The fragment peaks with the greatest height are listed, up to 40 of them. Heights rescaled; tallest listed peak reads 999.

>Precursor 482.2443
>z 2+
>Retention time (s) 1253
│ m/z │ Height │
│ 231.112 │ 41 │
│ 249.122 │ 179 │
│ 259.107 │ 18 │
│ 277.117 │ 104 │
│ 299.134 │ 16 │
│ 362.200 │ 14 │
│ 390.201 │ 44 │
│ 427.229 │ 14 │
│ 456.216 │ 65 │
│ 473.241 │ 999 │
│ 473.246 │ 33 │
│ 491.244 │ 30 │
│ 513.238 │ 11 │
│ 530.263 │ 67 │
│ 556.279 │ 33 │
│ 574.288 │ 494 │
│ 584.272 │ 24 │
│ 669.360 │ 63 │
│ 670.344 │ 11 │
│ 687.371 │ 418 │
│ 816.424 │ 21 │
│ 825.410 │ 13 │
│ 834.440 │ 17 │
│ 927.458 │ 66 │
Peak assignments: 473.241 (precursor-H2O²⁺), 574.288 (y5), 687.371 (y6), 249.122 (a2), 277.117 (b2), 456.216 (y4-NH3), 669.360 (y6-H2O), 390.201 (b3), 556.279 (y5-H2O), 473.246 (y4), 491.244 (b4), 816.424 (y7-H2O), 259.107 (b2-H2O), 834.440 (y7), 299.134 (internal-PSN), 362.200 (a3), 670.344 (y6-NH3)
Top candidate: EFLTPSNR
P(correct): 99%
Modifications: none; Molecular formula: C42H66N12O14; Theoretical neutral mass: 962.4821 Da; Error: -8.4 ppm; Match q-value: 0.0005; Protein match: Laccase BP76 (A0A0S3AND7); Residues: 38-45; Precursor neutral mass: 962.474 Da; Cleavage: one end was not made by the enzyme; Order not fixed by the main ion series: P5-R8

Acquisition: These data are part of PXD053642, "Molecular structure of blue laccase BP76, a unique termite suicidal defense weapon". The sample is from Neocapritermes taracua. Digestion protease: trypsin. Spectra were acquired on timsTOF SCP.